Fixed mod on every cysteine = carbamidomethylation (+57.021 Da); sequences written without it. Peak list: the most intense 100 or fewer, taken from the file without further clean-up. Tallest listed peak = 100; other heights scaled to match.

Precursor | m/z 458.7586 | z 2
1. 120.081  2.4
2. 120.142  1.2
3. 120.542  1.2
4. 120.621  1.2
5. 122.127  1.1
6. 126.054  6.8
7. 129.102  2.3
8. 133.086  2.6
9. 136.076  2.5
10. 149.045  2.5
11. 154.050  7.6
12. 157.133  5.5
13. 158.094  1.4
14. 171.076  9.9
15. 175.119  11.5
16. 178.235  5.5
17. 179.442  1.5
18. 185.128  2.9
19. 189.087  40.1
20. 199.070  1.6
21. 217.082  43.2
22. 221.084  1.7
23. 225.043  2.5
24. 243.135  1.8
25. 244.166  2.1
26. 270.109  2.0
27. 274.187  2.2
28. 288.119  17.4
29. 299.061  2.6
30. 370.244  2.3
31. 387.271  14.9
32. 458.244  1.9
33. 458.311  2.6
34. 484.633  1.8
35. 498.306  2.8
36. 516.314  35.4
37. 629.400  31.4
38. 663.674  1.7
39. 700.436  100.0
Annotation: 700.436: y6, 217.082: b2, 189.087: a2, 516.314: y4, 629.400: y5, 288.119: b3, 387.271: y3, 175.119: y1, 157.133: int AL-CO, 185.128: int AL, 498.306: y4-H2O, 370.244: y3-NH3, 274.187: y2, 270.109: b3-H2O, 243.135: int LE, 199.070: b2-H2O, 158.094: y1-NH3
Match: SEALELVR
Estimated probability: 99%
Other contenders: none in contention
Modifications: none
Theoretical neutral mass: 915.5025 Da
Error: +0.1 ppm
Matched intensity: 83%
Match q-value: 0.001
Neutral mass: 915.503 Da
Residues whose order the peaks leave open: S1-E2

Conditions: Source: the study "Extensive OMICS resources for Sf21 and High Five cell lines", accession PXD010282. Species listed for the study: Spodoptera frugiperda and Trichoplusia ni. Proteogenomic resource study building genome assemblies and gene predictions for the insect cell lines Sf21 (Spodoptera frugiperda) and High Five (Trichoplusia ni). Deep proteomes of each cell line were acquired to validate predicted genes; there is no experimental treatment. Peptides were produced with trypsin as the protease. Charge deconvolution was applied to those fragments whose charge was readable.